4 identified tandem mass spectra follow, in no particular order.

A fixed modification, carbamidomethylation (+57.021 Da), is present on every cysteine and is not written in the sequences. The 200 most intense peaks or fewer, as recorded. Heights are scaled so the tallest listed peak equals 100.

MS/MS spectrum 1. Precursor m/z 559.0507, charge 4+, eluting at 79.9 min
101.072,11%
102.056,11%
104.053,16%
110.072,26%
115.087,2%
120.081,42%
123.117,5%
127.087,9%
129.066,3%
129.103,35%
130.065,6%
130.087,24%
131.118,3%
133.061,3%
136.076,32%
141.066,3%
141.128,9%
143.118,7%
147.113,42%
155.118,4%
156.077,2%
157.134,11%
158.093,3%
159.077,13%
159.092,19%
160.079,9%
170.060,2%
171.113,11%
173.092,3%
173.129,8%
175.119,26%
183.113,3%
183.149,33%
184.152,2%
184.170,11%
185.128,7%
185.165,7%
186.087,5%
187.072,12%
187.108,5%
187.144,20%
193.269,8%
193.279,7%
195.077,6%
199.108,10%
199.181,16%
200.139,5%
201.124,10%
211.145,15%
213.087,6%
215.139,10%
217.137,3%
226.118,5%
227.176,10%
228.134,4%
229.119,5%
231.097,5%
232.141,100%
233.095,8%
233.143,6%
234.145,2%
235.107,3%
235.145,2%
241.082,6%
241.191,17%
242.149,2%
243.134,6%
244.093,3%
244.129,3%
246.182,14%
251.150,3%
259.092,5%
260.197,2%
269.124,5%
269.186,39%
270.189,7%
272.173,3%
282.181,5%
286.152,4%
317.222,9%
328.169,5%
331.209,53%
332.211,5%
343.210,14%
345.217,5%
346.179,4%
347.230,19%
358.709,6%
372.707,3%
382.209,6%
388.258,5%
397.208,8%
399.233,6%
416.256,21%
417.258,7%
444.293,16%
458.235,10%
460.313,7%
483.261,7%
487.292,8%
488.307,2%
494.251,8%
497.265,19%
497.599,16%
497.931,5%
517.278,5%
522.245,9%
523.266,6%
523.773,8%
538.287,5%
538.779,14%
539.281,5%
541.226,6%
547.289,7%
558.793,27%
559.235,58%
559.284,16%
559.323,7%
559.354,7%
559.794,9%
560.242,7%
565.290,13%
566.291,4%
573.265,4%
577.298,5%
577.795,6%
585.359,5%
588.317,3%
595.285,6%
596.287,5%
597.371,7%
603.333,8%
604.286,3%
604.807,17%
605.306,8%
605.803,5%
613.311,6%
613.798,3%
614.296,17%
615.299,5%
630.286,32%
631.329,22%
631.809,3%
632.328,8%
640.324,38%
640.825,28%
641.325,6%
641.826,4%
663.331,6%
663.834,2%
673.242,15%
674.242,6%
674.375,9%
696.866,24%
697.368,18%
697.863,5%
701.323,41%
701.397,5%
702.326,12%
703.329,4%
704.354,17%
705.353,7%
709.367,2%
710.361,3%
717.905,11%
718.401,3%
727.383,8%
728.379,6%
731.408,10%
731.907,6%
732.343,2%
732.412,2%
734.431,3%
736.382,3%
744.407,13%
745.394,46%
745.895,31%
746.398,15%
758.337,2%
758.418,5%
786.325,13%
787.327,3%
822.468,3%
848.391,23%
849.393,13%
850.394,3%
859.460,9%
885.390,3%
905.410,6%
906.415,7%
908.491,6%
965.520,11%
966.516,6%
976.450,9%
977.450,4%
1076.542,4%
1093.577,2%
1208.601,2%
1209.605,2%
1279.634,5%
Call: (+43.01)-MTLKNLPLADQGSSHHITVK
ID confidence: 0.95
Backbone bonds with an ion: 15 of 19 | Source protein: Desmoplakin (DSP, P15924) | Neutral mass: 2232.174 Da | Order not fixed by the main ion series: M1-K4
Assignments:
- 101.072: Imm-Q
- 104.053: Imm-M
- 110.072: Imm-H
- 129.103: y1-H2O
- 130.087: y1-NH3
- 147.113: y1
- 246.182: y2
- 282.181: internal PLA
- 347.230: y3
- 358.709: y6-H2O^2
- 372.707: b6^2
- 397.208: internal PLAD
- 460.313: y4
- 483.261: y9^2
- 497.265: y14^3
- 497.599: y14^3 M+1
- 497.931: y14^3 M+2
- 517.278: b4
- 538.287: y10-H2O^2
- 538.779: y10-NH3^2
- 539.281: y10-NH3^2 M+1
- 547.289: y10^2
- 597.371: y5
- 603.333: a5
- 604.807: y11^2
- 605.306: y11^2 M+1
- 605.803: y11^2 M+2
- 613.311: b5-H2O
- 614.296: b5-NH3
- 615.299: b5-NH3 M+1
- 631.329: b5
- 631.809: y12-NH3^2
- 632.328: b5 M+1
- 640.324: y12^2
- 640.825: y12^2 M+1
- 641.325: y12^2 M+2
- 641.826: y12^2 M+3
- 663.331: b18^3
- 696.866: y13^2
- 697.368: y13^2 M+1
- 697.863: y13^2 M+2
- 727.383: b6-NH3
- 734.431: y6
- 736.382: y14-H2O^2
- 744.407: b6
- 745.394: y14^2
- 745.895: y14^2 M+1
- 746.398: y14^2 M+2
- 908.491: y8
- 965.520: y9
- 966.516: y9 M+1
- 1076.542: y10-NH3
- 1093.577: y10
- 1208.601: y11
- 1209.605: y11 M+1
- 1279.634: y12

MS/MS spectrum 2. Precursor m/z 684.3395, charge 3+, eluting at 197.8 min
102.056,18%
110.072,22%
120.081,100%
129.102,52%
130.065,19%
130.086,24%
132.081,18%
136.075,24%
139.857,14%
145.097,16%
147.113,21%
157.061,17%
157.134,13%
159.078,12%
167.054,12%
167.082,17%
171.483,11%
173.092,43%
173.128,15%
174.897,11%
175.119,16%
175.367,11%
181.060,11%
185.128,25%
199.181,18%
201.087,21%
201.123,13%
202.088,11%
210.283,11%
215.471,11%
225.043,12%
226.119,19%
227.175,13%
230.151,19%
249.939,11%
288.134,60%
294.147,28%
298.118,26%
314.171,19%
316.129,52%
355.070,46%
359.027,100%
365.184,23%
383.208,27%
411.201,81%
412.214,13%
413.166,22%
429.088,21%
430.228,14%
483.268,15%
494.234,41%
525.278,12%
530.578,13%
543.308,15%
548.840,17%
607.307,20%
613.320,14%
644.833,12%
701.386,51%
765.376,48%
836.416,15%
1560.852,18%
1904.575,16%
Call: EWLLAEETAATASAIEAM(+15.99)K
ID confidence: 0.90
Backbone bonds with an ion: 8 of 18 | Source protein: TRIO and F-actin-binding protein (TRIOBP, Q9H2D6) | Neutral mass: 2049.997 Da | Order not fixed by the main ion series: E1-W2, L3-T11, S13-A14
Assignments:
- 102.056: a1
- 129.102: y1-H2O
- 130.086: y1-NH3
- 147.113: y1
- 230.151: y2-CH4SO
- 288.134: a2
- 294.147: y2
- 298.118: b2-H2O
- 314.171: internal LAE
- 316.129: b2
- 365.184: y3
- 411.201: b3-H2O
- 430.228: y4-CH4SO
- 494.234: y4
- 607.307: y5
- 701.386: y7-CH4SO
- 765.376: y7
- 836.416: y8

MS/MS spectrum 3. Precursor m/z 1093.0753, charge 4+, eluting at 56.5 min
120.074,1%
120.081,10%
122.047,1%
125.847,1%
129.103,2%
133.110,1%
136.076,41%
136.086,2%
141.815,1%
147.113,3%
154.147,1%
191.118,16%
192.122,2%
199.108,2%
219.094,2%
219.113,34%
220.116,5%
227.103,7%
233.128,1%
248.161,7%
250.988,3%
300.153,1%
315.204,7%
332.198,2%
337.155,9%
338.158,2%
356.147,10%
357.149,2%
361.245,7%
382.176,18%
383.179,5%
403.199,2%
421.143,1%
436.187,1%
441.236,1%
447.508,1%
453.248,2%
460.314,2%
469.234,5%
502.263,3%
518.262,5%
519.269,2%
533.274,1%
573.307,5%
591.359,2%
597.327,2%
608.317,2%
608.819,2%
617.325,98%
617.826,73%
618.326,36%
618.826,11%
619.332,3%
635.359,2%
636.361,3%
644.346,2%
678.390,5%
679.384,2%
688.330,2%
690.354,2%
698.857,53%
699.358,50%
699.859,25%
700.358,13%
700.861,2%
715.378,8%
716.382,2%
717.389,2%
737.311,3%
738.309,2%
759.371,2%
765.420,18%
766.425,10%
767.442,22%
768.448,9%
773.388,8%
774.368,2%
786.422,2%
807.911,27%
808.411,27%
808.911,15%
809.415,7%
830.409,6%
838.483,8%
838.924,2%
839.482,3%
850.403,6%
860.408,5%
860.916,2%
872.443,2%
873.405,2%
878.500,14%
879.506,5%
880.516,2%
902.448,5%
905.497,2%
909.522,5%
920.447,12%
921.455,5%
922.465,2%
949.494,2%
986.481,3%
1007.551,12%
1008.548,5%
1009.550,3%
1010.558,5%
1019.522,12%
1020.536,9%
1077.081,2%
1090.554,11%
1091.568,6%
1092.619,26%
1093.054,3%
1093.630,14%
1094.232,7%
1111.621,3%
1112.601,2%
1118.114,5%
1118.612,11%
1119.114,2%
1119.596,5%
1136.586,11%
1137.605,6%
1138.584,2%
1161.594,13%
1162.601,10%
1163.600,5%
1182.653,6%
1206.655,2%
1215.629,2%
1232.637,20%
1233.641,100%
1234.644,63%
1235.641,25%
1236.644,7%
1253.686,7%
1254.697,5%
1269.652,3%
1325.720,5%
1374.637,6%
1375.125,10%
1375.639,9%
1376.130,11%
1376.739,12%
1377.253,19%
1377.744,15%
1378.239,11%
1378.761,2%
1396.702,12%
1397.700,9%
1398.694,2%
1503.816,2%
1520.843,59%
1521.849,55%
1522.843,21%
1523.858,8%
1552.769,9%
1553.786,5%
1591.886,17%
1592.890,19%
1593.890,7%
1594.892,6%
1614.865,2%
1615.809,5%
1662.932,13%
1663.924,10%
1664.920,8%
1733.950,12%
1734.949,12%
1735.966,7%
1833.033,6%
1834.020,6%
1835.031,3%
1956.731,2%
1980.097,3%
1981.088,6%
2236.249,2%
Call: (+43.01)-LWPFQVINEGGKPKVLVSYKGENKAFYPEEISSMVLTK
ID confidence: 0.90
Backbone bonds with an ion: 14 of 37 | Source protein: Heat shock 70 kDa protein 1-like (HSPA1L, P34931) | Neutral mass: 4368.272 Da | Order not fixed by the main ion series: L1-S18, Y19-K24, A25-F26
Assignments:
- 120.081: Imm-F
- 129.103: a1
- 136.076: Imm-Y
- 147.113: y1
- 191.118: internal AF-CO
- 192.122: internal AF-CO M+1
- 199.108: internal PE-CO
- 219.113: internal AF
- 220.116: internal AF M+1
- 227.103: internal PE
- 248.161: y2
- 356.147: internal PEE
- 357.149: internal PEE M+1
- 361.245: y3
- 382.176: internal AFY
- 383.179: internal AFY M+1
- 460.314: y4
- 591.359: y5
- 608.317: y11-H2O^2
- 608.819: y11-NH3^2
- 617.325: y11^2
- 617.826: y11^2 M+1
- 618.326: y11^2 M+2
- 618.826: y11^2 M+3
- 678.390: y6
- 679.384: b18^3
- 698.857: y12^2
- 699.358: y12^2 M+1
- 699.859: y12^2 M+2
- 700.358: y12^2 M+3
- 765.420: y7
- 766.425: y7 M+1
- 807.911: y14^2
- 808.411: y14^2 M+1
- 808.911: y14^2 M+2
- 809.415: y14^2 M+3
- 878.500: y8
- 879.506: y8 M+1
- 880.516: y8 M+2
- 1007.551: y9
- 1008.548: y9 M+1
- 1009.550: y9 M+2
- 1136.586: y10
- 1215.629: y11-H2O
- 1233.641: y11
- 1234.644: y11 M+1
- 1235.641: y11 M+2
- 1236.644: y11 M+3
- 1396.702: y12
- 1397.700: y12 M+1
- 1398.694: y12 M+2

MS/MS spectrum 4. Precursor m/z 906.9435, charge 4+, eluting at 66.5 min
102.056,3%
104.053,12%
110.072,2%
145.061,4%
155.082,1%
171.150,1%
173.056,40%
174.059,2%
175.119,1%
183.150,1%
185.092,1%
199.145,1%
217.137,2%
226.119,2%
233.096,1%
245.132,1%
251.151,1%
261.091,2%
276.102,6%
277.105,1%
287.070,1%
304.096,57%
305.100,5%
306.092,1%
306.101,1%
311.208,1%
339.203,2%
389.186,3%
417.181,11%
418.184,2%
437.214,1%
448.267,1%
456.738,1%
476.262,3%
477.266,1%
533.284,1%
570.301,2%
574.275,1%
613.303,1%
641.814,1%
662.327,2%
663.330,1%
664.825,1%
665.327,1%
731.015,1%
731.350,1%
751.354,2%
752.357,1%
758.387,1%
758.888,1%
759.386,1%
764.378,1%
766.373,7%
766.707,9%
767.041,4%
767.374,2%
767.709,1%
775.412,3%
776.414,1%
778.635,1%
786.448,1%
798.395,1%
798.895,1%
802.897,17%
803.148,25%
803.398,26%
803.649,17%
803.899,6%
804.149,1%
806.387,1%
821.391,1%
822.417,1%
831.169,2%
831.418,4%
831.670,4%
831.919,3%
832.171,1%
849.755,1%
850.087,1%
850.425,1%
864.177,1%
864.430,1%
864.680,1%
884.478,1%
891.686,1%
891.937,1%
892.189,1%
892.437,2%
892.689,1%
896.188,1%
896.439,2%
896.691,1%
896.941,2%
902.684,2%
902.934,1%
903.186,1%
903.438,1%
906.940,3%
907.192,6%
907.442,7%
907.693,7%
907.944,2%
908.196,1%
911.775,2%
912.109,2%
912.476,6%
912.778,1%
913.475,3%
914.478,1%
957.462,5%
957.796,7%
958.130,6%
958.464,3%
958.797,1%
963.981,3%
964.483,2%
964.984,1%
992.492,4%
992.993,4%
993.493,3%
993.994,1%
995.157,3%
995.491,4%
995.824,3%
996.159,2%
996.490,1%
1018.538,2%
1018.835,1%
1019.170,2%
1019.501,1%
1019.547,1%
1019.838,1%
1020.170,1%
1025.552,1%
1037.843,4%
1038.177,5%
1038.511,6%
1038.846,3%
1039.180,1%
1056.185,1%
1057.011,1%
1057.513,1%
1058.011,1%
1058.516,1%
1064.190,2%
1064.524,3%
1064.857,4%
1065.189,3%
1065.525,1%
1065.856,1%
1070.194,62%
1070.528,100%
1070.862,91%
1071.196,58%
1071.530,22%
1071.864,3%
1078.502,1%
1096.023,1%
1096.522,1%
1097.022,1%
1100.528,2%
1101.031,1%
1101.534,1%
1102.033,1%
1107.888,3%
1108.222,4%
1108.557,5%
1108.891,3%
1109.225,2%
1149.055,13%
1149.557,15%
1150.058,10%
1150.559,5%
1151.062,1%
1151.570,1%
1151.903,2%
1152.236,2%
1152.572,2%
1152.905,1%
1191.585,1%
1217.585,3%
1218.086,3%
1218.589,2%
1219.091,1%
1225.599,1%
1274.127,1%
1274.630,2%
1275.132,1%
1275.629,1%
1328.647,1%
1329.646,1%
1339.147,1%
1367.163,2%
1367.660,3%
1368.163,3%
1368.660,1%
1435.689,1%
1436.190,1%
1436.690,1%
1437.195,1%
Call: (+43.01)-EMLPGALHGELHPSEGPWGAPREDMTPLNLSSR
ID confidence: 0.99
Backbone bonds with an ion: 20 of 32 | Source protein: Protein Wiz (WIZ, O95785) | Neutral mass: 3623.745 Da | Order not fixed by the main ion series: G9-E10, P17-W18, G19-A20, P21-D24, M25-T26, P27-S32
Assignments:
- 102.056: Imm-E
- 104.053: Imm-M
- 110.072: Imm-H
- 145.061: a1
- 155.082: internal PG
- 173.056: b1
- 174.059: b1 M+1
- 175.119: y1
- 185.092: internal PS
- 217.137: internal ML-CO
- 226.119: internal PGA
- 233.096: internal MT
- 245.132: internal ML
- 251.151: internal LH
- 276.102: a2
- 277.105: a2 M+1
- 304.096: b2
- 305.100: b2 M+1
- 306.101: b2 M+2
- 339.203: internal LPGA
- 389.186: a3
- 417.181: b3
- 418.184: b3 M+1
- 437.214: internal LHGE
- 476.262: internal PGALH
- 477.266: internal PGALH M+1
- 533.284: internal PGALHG
- 664.825: b12^2
- 665.327: b12^2 M+1
- 758.387: y13^2
- 758.888: y13^2 M+1
- 759.386: y13^2 M+2
- 766.373: y21^3
- 766.707: y21^3 M+1
- 767.041: y21^3 M+2
- 767.374: y21^3 M+3
- 786.448: y7
- 802.897: y30^4
- 803.148: y30^4 M+1
- 803.398: y30^4 M+2
- 803.649: y30^4 M+3
- 821.391: b15^2
- 822.417: y15^2
- 831.169: y31^4
- 831.418: y31^4 M+1
- 831.670: y31^4 M+2
- 831.919: y31^4 M+3
- 849.755: y23^3
- 850.087: y23^3 M+1
- 850.425: y23^3 M+2
- 902.684: p-NH3^4
- 902.934: p-NH3^4 M+1
- 903.186: p-NH3^4 M+2
- 903.438: p-NH3^4 M+3
- 906.940: p^4
- 907.192: p^4 M+1
- 907.442: p^4 M+2
- 907.693: p^4 M+3
- 911.775: y25^3
- 912.109: y25^3 M+1
- 957.462: y26^3
- 957.796: y26^3 M+1
- 958.130: y26^3 M+2
- 958.464: y26^3 M+3
- 963.981: y17^2
- 964.483: y17^2 M+1
- 964.984: y17^2 M+2
- 992.492: y18^2
- 992.993: y18^2 M+1
- 993.493: y18^2 M+2
- 993.994: y18^2 M+3
- 995.157: y27^3
- 995.491: y27^3 M+1
- 995.824: y27^3 M+2
- 996.159: y27^3 M+3
- 1018.538: y9
- 1018.835: y28^3
- 1019.170: y28^3 M+1
- 1019.501: y28^3 M+2
- 1019.838: y28^3 M+3
- 1037.843: y29^3
- 1038.177: y29^3 M+1
- 1038.511: y29^3 M+2
- 1038.846: y29^3 M+3
- 1057.011: y19^2
- 1057.513: y19^2 M+1
- 1058.011: y19^2 M+2
- 1058.516: y19^2 M+3
- 1070.194: y30^3
- 1070.528: y30^3 M+1
- 1070.862: y30^3 M+2
- 1071.196: y30^3 M+3
- 1078.502: b10
- 1100.528: y20^2
- 1101.031: y20^2 M+1
- 1101.534: y20^2 M+2
- 1102.033: y20^2 M+3
- 1107.888: y31^3
- 1108.222: y31^3 M+1
- 1108.557: y31^3 M+2
- 1108.891: y31^3 M+3
- 1149.055: y21^2
- 1149.557: y21^2 M+1
- 1150.058: y21^2 M+2
- 1150.559: y21^2 M+3
- 1191.585: b11
- 1217.585: y22^2
- 1218.086: y22^2 M+1
- 1218.589: y22^2 M+2
- 1219.091: y22^2 M+3
- 1274.127: y23^2
- 1274.630: y23^2 M+1
- 1275.132: y23^2 M+2
- 1275.629: y23^2 M+3
- 1328.647: b12
- 1329.646: y24-H2O^2
- 1367.163: y25^2
- 1367.660: y25^2 M+1
- 1368.163: y25^2 M+2
- 1368.660: y25^2 M+3
- 1435.689: y26^2
- 1436.190: y26^2 M+1
- 1436.690: y26^2 M+2
- 1437.195: y26^2 M+3

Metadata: The sample comes from Homo sapiens. The digest was prepared with trypsin. Frag. method: HCD.